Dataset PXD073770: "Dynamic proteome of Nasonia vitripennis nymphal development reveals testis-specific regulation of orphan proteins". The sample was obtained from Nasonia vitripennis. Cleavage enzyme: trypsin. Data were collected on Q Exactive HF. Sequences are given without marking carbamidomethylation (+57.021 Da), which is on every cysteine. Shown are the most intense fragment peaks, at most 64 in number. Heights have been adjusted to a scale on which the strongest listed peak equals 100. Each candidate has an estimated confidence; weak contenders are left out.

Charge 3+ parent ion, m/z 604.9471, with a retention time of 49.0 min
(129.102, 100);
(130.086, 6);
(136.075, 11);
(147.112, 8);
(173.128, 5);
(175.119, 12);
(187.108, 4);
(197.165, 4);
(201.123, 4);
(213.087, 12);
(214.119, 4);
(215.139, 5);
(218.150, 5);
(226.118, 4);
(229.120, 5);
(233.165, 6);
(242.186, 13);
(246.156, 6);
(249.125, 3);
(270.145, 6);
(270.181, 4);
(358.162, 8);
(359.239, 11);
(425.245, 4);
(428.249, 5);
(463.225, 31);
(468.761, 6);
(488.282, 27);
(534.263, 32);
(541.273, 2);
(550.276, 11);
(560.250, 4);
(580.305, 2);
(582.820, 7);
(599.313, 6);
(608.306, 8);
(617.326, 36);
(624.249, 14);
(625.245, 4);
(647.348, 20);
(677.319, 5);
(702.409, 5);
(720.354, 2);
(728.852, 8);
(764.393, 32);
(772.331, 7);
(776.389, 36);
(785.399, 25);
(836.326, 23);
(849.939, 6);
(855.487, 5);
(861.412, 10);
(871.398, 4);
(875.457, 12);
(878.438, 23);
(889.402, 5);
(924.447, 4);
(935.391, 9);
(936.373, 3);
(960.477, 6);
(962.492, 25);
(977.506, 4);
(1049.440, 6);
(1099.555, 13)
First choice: KM[Oxidation]NM[Oxidation]SPDVNFEELAR
Chance of being right: 0.99
Alternative assignments: none found
Elemental formula: C75H121N21O27S2 | Monoisotopic mass: 1811.8182 Da | Error: +0.7 ppm | Share of listed intensity explained: 32% | Cleavages seen: 9 of 14 | Protein: AAA+ ATPase domain-containing protein (100115023, A0A7M7GEU2) | Species: Nasonia vitripennis | Measured neutral mass: 1811.819 Da
Peak assignments: y(5) (617.326) | y(6) (764.393) | y(4) (488.282) | y(7) (878.438) | b(7) (836.326) | b(5) (624.249) | y(1) (175.119) | y(3) (359.239) | y(7)-NH3 (861.412) | b(8) (935.391) | b(7)-CH4SO (772.331) | y(2) (246.156) | y(8)-NH3 (960.477) | y(5)-H2O (599.313) | b(9) (1049.440) | b(8)-CH4SO (871.398) | b(5)-CH4SO (560.250) | y(8) (977.506)
Probable second peptide in the scan: LKLDEIHSVELAGGSSR (3+, m/z 604.33): b(2) (242.186) | y(5) (463.225) | y(6) (534.263) | y(7) (647.348) | y(8) (776.389) | y(9) (875.457) | y(10) (962.492) | y(11) (1099.555)